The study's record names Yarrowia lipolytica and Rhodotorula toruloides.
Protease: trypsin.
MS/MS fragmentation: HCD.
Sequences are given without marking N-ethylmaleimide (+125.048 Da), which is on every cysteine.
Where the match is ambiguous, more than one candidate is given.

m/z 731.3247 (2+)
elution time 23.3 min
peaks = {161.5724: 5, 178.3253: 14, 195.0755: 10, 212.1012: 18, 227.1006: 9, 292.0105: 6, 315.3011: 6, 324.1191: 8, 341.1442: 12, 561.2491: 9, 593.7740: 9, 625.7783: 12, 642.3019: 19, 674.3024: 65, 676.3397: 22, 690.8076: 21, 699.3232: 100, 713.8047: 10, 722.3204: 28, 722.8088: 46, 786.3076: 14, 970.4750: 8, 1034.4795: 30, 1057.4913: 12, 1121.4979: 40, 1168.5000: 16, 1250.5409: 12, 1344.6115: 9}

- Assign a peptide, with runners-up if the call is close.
  NPESGWDRPEM(ox)K
Match confidence: 99%

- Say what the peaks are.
  676.34 (y(5)); 1034.48 (y(8)); 1121.50 (y(9)); 561.25 (y(9)^2); 1250.54 (y(10)); 625.78 (y(10)^2); 674.30 (y(11)^2); 212.10 (b(2)); 341.14 (b(3)); 786.31 (b(7)); 1168.50 (b(10)); 970.48 (y(8)-CH4SO); 593.77 (y(10)-CH4SO^2); 642.30 (y(11)-CH4SO^2); 195.08 (b(2)-NH3); 324.12 (b(3)-NH3); 699.32 (p-CH4SO^2); 722.32 (p-H2O^2); 722.81 (p-NH3^2); 227.10 (internal PE)

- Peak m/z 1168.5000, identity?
  m/z 1168.5000 is due to b(10), that is, the first 10 residues (NPESGWDRPE), charge 1+.